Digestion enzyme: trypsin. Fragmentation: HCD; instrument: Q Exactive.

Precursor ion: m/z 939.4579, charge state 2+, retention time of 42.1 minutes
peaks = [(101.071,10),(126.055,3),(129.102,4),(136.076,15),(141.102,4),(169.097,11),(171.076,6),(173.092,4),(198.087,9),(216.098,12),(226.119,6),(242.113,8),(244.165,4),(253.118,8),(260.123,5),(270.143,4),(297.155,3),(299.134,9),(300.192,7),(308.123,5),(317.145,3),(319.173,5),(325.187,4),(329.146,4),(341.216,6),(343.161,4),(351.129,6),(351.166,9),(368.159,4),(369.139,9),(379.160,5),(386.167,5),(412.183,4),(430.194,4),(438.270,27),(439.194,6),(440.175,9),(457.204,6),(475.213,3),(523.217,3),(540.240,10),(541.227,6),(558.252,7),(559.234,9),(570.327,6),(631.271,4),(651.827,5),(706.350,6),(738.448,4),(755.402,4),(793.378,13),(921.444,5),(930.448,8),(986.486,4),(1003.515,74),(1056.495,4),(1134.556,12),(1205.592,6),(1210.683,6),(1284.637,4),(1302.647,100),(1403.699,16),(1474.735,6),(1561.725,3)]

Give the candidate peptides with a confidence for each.
1. QSTSATPAMPISSSNVGSR (99%)

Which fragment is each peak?
y13 = 1302.647 | y10 = 1003.515 | y14 = 1403.699 | y8 = 793.378 | y11 = 1134.556 | b2 = 216.098 | int(PA) = 169.097 | a1 = 101.071 | b6-17 = 559.234 | b2-18 = 198.087 | b3-18 = 299.134 | int(TSA-18) = 242.113 | p-18^2+ = 930.448 | b6-18 = 558.252 | y12 = 1205.592 | b5-18 = 457.204 | y7 = 706.350 | y15 = 1474.735 | b4-18 = 386.167 | y3 = 319.173 | y13^2+ = 651.827 | int(TSA) = 260.123 | int(AT) = 173.092 | y13-18 = 1284.637 | int(PA-28) = 141.102 | int(ATP) = 270.143 | y10-17 = 986.486 | b5 = 475.213 | b3 = 317.145

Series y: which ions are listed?
y3, y7, y8, y10, y11, y12, y13, y14 and y15.

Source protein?
RH03791p (CG4887, Q8SZM4), residues 923 to 941 (not unique: other genes encoding it, 1).